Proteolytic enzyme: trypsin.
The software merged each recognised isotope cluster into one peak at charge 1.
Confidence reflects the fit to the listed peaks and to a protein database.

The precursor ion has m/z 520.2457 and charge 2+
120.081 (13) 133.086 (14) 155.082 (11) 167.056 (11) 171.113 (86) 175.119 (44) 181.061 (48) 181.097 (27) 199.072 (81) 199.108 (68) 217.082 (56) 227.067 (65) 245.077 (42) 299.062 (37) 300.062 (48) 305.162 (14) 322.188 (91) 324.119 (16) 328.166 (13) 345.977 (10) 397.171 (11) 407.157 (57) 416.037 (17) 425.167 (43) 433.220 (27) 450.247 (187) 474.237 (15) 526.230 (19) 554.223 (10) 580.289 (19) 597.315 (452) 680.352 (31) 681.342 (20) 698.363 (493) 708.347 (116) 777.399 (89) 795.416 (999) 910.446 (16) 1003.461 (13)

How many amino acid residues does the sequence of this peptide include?
Residue count: 8.

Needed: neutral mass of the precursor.
1038.477 Da [(m/z − 1.00728) × 2].

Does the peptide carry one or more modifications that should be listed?
No reportable modification.

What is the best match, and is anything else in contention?
EDPTFQFR (99%)

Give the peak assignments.
y1 = 175.119; y2 = 322.188; y3 = 450.247; y4 = 597.315; y5 = 698.363; y6 = 795.416; y7 = 910.446; b2 = 245.077; y2-NH3 = 305.162; y3-NH3 = 433.220; y4-NH3 = 580.289; y5-H2O = 680.352; y5-NH3 = 681.342; y6-H2O = 777.399; b2-H2O = 227.067; b3-H2O = 324.119; b4-H2O = 425.167; a2 = 217.082; internal-PT-CO = 171.113; internal-PT-H2O = 181.097; internal-PT = 199.108; internal-PTFQ = 474.237; imm F = 120.081

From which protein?
Elongation factor G, mitochondrial (LOC118273526, A0A9R0ENB6, Spodoptera frugiperda), residues 471 to 478 (other genes whose proteins hold it: 2).

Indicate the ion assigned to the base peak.
That's y6 at m/z 795.416, in other words the last 6 residues (PTFQFR), charge 1+.